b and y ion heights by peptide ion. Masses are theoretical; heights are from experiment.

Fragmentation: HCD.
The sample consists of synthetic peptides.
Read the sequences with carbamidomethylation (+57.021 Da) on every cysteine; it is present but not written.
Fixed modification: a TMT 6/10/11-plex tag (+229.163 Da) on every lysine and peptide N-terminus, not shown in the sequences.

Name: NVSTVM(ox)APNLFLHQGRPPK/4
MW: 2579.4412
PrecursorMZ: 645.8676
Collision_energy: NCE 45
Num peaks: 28
285.694 10 y(3)²⁺
344.213 350 b(1)
350.212 40 y(7)³⁺
376.276 549 y(1)
392.256 50 y(5)²⁺
443.282 340 b(2)
456.285 100 y(6)²⁺
473.328 200 y(2)
524.814 290 y(7)²⁺
530.314 470 b(3)
570.381 519 y(3)
581.356 240 y(8)²⁺
631.361 999 b(4)
654.891 260 y(9)²⁺
711.433 150 y(10)²⁺
730.430 629 b(5)
768.454 100 y(11)²⁺
783.504 120 y(5)
816.980 110 y(12)²⁺
835.450 30 b(13)²⁺
852.499 50 y(13)²⁺
877.465 190 b(6)
911.562 110 y(6)
948.502 70 b(7)
1048.621 210 y(7)
1161.705 110 y(8)
1308.774 40 y(9)
1421.858 20 y(10)

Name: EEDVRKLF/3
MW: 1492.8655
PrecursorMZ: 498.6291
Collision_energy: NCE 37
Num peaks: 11
166.086 20 y(1)
359.213 40 b(1)
396.768 20 y(4)²⁺
429.730 10 b(5)²⁺
446.303 999 y(5)²⁺
488.255 80 b(2)
503.816 10 y(6)²⁺
568.337 20 y(7)²⁺
603.282 729 b(3)
636.428 60 y(3)
702.351 20 b(4)

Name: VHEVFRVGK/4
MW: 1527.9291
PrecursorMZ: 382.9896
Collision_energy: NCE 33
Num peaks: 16
233.652 430 b(2)²⁺
298.174 280 b(3)²⁺
329.239 749 b(1)
333.198 40 b(6)³⁺
344.737 100 y(4)²⁺
347.708 60 b(4)²⁺
376.276 569 y(1)
385.228 50 b(8)³⁺
400.907 150 y(8)³⁺
418.271 609 y(5)²⁺
433.297 450 y(2)
466.298 480 b(2)
467.805 839 y(6)²⁺
532.327 999 y(7)²⁺
577.338 70 b(8)²⁺
595.340 110 b(3)

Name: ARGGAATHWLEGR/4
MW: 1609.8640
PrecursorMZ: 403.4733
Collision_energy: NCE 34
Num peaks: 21
175.119 300 y(1)
229.158 40 b(2)²⁺
232.140 649 y(2)
257.669 10 b(3)²⁺
286.179 20 b(4)²⁺
301.207 40 b(1)
317.849 30 b(8)³⁺
321.698 120 b(5)²⁺
357.216 310 b(6)²⁺
361.183 490 y(3)
379.875 30 b(9)³⁺
407.740 589 b(7)²⁺
457.308 40 b(2)
474.267 999 y(4)
476.270 320 b(8)²⁺
571.351 10 b(4)
642.388 60 b(5)
660.346 599 y(5)
713.426 150 b(6)
814.473 350 b(7)
951.532 10 b(8)

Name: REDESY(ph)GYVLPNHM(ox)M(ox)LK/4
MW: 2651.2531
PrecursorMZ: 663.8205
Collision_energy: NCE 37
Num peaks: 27
258.161 30 b(2)²⁺
315.674 669 b(3)²⁺
376.276 500 y(1)
380.195 240 b(4)²⁺
386.271 30 b(1)
392.219 20 y(4)²⁺
423.711 120 b(5)²⁺
460.748 120 y(5)²⁺
489.360 370 y(2)
545.226 110 b(6)²⁺
566.296 110 y(7)²⁺
573.737 460 b(7)²⁺
602.956 30 y(12)³⁺
622.838 40 y(8)²⁺
623.951 130 b(13)³⁺
630.341 40 b(3)
636.395 210 y(3)
655.269 969 b(8)²⁺
672.962 40 b(14)³⁺
704.803 999 b(9)²⁺
759.383 30 b(4)
761.345 470 b(10)²⁺
783.431 90 y(4)
866.893 190 b(12)²⁺
1309.530 50 b(8)
1408.598 90 b(9)
1521.682 70 b(10)

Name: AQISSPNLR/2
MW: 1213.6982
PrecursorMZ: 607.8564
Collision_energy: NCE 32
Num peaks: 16
175.119 939 y(1)
288.203 120 y(2)
301.207 749 b(1)
402.246 20 y(3)
429.266 699 b(2)
499.299 230 y(4)
542.350 480 b(3)
586.331 190 y(5)
629.382 460 b(4)
673.363 539 y(6)
716.414 999 b(5)
786.447 350 y(7)
813.467 20 b(6)
914.505 549 y(8)
927.510 569 b(7)
1040.594 300 b(8)

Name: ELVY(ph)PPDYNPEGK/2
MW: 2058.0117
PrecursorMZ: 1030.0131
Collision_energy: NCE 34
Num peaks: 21
359.213 629 b(1)
376.276 140 y(1)
433.297 420 y(2)
472.297 759 b(2)
562.340 20 y(3)
571.365 919 b(3)
623.319 240 y(9)²⁺
659.393 669 y(4)
744.834 20 y(10)²⁺
773.435 140 y(5)
814.395 999 b(4)
911.448 30 b(5)
936.499 300 y(6)
1051.526 50 y(7)
1123.527 130 b(7)
1148.578 80 y(8)
1245.631 569 y(9)
1286.591 20 b(8)
1400.634 40 b(9)
1488.661 50 y(10)
1587.729 20 y(11)